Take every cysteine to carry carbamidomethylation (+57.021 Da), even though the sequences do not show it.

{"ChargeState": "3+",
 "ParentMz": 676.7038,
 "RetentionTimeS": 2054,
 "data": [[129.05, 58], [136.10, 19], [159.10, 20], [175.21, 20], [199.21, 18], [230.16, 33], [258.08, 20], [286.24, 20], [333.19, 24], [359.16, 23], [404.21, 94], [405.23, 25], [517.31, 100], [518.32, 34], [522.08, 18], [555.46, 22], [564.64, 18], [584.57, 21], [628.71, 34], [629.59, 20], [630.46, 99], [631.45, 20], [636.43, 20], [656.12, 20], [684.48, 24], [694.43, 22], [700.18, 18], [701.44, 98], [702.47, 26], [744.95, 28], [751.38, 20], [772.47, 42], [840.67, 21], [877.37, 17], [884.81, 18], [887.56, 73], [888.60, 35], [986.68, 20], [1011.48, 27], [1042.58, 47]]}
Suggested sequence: TKEPKDTLEVDAALIATGR
Match probability: 0.99
Molecular formula: C87H150N24O31
Share of listed intensity explained: 68%
Cleavages seen: 11 of 18
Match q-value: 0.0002
Residues the ladder does not order: T1-K2, P4-E9, T17-G18
Fragment assignments: y1 = 175.21 | b2 = 230.16 | y3 = 333.19 | b3 = 359.16 | y4 = 404.21 | y4 iso1 = 405.23 | y5 = 517.31 | y5 iso1 = 518.32 | b9(2+) = 522.08 | b11(2+) = 628.71 | y6 = 630.46 | y6 iso1 = 631.45 | y7-NH3 = 684.48 | b13(2+) = 700.18 | y7 = 701.44 | y7 iso1 = 702.47 | y8 = 772.47 | y9 = 887.56 | y9 iso1 = 888.60 | y10 = 986.68 | b9 = 1042.58

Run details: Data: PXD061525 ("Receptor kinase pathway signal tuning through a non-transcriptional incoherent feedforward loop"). The sample comes from Arabidopsis thaliana. Sample details: treatment: mock; material: seedlings; time: 2 h treatment; extract: anti-GFP immunoprecipitate, MAKR5 gel band 60-100 kDa. Proteins were subjected to digestion with trypsin. Mass spectrometer used: Orbitrap Fusion. Expect fragment mass errors of up to 0.5 m/z.